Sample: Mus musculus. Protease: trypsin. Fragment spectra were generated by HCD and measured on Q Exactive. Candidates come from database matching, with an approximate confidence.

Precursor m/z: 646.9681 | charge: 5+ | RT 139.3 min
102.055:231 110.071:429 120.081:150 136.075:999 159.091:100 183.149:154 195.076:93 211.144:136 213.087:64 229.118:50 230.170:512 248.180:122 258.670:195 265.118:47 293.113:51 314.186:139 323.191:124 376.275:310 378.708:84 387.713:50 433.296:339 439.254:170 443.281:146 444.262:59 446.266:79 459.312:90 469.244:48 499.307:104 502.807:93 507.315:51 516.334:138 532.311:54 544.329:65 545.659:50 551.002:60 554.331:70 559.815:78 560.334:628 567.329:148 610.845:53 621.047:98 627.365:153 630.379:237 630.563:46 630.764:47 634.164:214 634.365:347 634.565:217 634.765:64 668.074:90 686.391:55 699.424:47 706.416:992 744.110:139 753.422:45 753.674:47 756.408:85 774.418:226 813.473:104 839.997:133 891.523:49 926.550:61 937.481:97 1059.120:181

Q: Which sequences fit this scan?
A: (tmt)-RIQTYLESTK(tmt)PIIDLYEEM(ox)GK(tmt), probability 90%

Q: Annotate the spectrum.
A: Imm-E (102.055), Imm-Y (136.075), int. PI-CO (183.149), int. PI (211.144), int. ID (229.118), cleaved tag (230.170), int. TY (265.118), int. YE (293.113), y1 (376.275), y2 (433.296), int. PIID (439.254), b5²⁺ (446.266), int. TK(tmt) (459.312), b6²⁺ (502.807), y3-CH4SO (516.334), b10³⁺ (560.334), b7²⁺ (567.329), b8²⁺ (610.845), b12³⁺ (630.379), precursor-CH4SO⁵⁺ (634.164), precursor-CH4SO⁵⁺+i (634.365), precursor-CH4SO⁵⁺+2i (634.565), precursor-CH4SO⁵⁺+3i (634.765), b13³⁺ (668.074), b14³⁺ (706.416), b15³⁺ (744.110), y5-CH4SO (774.418), b10²⁺ (839.997), b5 (891.523), y6-CH4SO (937.481), b14²⁺ (1059.120)

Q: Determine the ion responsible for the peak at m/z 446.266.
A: The peak at m/z 446.266 is the ion b5²⁺, which here means the first 5 residues (RIQTY), charge 2+.

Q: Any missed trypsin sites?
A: After R1; 1 in total.

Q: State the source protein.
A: UMP-CMP kinase (Cmpk1, Q9DBP5), residues 151 to 171.

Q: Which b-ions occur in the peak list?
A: b5, b6, b7, b8, b10, b12, b13, b14 and b15.